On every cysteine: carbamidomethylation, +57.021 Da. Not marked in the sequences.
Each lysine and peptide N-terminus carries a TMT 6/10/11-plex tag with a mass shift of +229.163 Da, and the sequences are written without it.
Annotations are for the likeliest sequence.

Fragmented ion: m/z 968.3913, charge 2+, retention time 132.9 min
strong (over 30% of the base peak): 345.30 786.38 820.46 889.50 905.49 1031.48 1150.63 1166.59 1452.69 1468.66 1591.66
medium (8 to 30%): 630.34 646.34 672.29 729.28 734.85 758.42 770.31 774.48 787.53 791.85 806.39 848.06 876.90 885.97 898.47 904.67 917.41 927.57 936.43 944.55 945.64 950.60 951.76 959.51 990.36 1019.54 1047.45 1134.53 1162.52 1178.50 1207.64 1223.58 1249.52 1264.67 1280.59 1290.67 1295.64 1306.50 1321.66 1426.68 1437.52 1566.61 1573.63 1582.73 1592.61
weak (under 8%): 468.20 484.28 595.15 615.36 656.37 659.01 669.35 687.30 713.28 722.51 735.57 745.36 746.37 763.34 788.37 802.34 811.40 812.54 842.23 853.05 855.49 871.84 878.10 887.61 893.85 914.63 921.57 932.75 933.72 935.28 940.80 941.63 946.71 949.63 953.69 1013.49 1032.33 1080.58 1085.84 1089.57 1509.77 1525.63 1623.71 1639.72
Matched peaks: 468.20 -> y5; 615.36 -> y6; 672.29 -> y7; 729.28 -> y8; 786.38 -> y9; 917.41 -> y10; 1031.48 -> y12; 1178.50 -> y13; 1249.52 -> y14; 1306.50 -> y15; 1437.52 -> y16; 1591.66 -> y18; 345.30 -> b1; 630.34 -> b4; 687.30 -> b5; 758.42 -> b6; 905.49 -> b7; 1019.54 -> b9; 1150.63 -> b10; 1207.64 -> b11; 1264.67 -> b12; 1321.66 -> b13; 1468.66 -> b14; 1525.63 -> b15; 1582.73 -> b16; 1639.72 -> b17; 1013.49 -> y12-H2O; 1573.63 -> y18-H2O; 669.35 -> b5-H2O; 887.61 -> b7-H2O; 944.55 -> b8-H2O; 959.51 -> precursor-H2O²⁺; 787.53 -> y9 M+1; 1032.33 -> y12 M+1; 1592.61 -> y18 M+1
Candidate peptides:
- DPGMGAM[+15.9949]GGMGGGM[+15.9949]GGGMF, probability 80%
- DPGMGAM[+15.9949]GGM[+15.9949]GGGMGGGMF, probability 10%
Localization is not certain.
Protein match: 60 kDa heat shock protein, mitochondrial (HSPD1, P10809)

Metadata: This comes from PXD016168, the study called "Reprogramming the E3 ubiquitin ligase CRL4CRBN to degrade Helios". Derived from Homo sapiens. The sample: run type: fraction series; strain: Jurkat; material: cells; health: T-cell acute lymphoblastic leukemia cell line; time: 4 hours; tmt channels: vehicle (DMSO) x3, ALV1 1 µM, ALV2 1 µM; fraction: 12. Proteins were proteolysed with trypsin. Instrument: Orbitrap Fusion Lumos; fragmentation: CID. The fragment scans are low resolution (about ±0.5 m/z).